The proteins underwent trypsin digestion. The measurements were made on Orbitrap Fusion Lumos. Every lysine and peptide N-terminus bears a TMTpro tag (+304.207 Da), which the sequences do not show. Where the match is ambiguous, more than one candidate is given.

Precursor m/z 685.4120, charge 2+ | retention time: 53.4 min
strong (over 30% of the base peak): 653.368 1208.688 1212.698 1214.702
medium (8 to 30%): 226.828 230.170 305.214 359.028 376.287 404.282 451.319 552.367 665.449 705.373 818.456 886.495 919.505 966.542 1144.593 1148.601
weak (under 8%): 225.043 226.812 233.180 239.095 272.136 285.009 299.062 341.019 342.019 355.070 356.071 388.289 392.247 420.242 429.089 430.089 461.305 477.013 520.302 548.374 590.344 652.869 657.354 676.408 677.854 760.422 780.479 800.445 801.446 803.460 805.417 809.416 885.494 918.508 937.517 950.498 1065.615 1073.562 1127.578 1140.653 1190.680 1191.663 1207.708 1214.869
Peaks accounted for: 305.21 intact tag, 376.29 a1, 404.28 b1, 451.32 y1, 461.31 b2, 552.37 y2, 590.34 b3, 665.45 y3, 676.41 prec-18^2, 705.37 b4, 780.48 y4, 800.45 b5-18, 818.46 b5, 919.51 b6, 966.54 y6
Peptide candidates:
1. VGEDLTK	99%
Modified residues: only the fixed ones; Molecular formula: C48[13C]14H106N10[15N]4O19; Calculated monoisotopic mass: 1368.8110 Da; Precursor mass error: -1.1 ppm; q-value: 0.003; Protein's organism: Bdellovibrio bacteriovorus; Residues whose order the peaks leave open: none